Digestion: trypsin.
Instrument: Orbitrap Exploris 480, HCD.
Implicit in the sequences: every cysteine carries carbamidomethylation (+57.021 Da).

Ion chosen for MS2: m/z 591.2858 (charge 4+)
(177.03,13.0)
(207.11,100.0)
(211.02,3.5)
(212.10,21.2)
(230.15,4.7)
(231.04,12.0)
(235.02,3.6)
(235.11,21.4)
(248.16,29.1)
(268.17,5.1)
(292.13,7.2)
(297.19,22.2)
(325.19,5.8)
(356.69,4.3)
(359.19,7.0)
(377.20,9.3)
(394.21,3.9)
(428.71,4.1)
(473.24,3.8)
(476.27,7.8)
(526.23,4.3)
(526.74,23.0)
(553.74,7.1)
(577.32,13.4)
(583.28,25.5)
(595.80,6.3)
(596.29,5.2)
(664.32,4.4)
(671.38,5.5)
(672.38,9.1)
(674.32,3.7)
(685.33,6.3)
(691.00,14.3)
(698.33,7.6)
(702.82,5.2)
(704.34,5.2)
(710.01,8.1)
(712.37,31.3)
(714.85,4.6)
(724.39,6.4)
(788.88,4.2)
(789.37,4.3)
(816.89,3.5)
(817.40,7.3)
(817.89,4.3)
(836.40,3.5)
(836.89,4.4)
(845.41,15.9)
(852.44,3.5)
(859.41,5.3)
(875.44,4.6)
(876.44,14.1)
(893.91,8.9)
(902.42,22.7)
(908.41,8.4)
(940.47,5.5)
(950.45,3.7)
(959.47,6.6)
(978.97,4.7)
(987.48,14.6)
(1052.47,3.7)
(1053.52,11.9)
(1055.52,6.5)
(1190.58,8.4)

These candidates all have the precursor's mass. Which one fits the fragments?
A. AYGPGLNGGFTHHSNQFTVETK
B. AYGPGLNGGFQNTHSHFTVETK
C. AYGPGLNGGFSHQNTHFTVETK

A; AYGPGLNGGFTHHSNQFTVETK.

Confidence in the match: 99%
Annotation: 248.16 [y_2], 377.20 [y_3], 476.27 [y_4], 577.32 [y_5], 724.39 [y_6], 852.44 [y_7], 1053.52 [y_9], 1190.58 [y_10], 595.80 [y_10++], 664.32 [y_11++], 714.85 [y_12++], 816.89 [y_14++], 845.41 [y_15++], 902.42 [y_16++], 987.48 [y_18++], 691.00 [y_19+++], 710.01 [y_20+++], 235.11 [b_2], 292.13 [b_3], 230.15 [y_2-H2O], 359.19 [y_3-H2O], 836.40 [y_15-H2O++], 836.89 [y_15-NH3++], 893.91 [y_16-NH3++], 950.45 [y_17-NH3++], 978.97 [y_18-NH3++], 1055.52 [y_20-H2O++], 207.11 [a_2], 212.10 [internal-GPG], 268.17 [internal-PGL], 325.19 [internal-GPGL]